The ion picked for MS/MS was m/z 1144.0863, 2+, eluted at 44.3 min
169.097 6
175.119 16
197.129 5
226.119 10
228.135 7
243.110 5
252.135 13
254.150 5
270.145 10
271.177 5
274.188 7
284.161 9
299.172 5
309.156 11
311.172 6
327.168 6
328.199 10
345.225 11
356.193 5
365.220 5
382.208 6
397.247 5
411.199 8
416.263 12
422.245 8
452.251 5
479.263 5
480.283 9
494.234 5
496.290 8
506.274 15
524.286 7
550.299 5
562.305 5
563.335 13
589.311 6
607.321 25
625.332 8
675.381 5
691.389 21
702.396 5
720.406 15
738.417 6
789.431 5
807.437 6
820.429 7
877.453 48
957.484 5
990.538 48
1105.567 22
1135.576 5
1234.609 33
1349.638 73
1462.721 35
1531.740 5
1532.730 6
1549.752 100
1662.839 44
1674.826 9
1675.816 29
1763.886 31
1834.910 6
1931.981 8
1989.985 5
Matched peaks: {"169.097": "int(PA)", "175.119": "y1+", "226.119": "int(AGP)", "228.135": "b3+", "243.110": "int(GGAG)", "252.135": "int(PAT-H2O)", "270.145": "int(PAT)", "271.177": "a4+", "274.188": "y2+", "299.172": "b4+", "327.168": "int(GPAT)", "328.199": "y3-NH3+", "345.225": "y3+", "356.193": "b5+", "416.263": "y4+", "496.290": "a7+", "506.274": "b7-H2O+", "524.286": "b7+", "563.335": "y5+", "607.321": "b8-H2O+", "625.332": "b8+", "691.389": "y6+", "720.406": "b9-H2O+", "738.417": "b9+", "807.437": "b10-H2O+", "820.429": "y7+", "877.453": "y8+", "957.484": "y18-H2O++", "990.538": "y9+", "1105.567": "y10+", "1135.576": "precursor-NH3++", "1234.609": "y11+", "1349.638": "y12+", "1462.721": "y13+", "1531.740": "y14-H2O+", "1532.730": "y14-NH3+", "1549.752": "y14+", "1662.839": "y15+", "1763.886": "y16+", "1834.910": "y17+", "1931.981": "y18+"}
Likeliest peptide: LGGAGPATLSIDEDIGEQFAAVR
Probability correct: 99%
PTMs: none; Share of listed intensity explained: 81%; Bonds covered: 20 of 22; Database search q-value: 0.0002

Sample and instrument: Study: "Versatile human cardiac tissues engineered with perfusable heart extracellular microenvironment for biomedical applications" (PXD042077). organism=Sus scrofa domesticus. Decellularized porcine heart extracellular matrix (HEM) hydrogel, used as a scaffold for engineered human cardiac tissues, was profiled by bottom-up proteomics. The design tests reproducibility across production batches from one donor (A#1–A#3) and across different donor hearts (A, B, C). Experimental condition: material: decellularized heart extracellular matrix hydrogel. Proteins were digested with trypsin. Instrument: Q Exactive HF (fragmentation by HCD).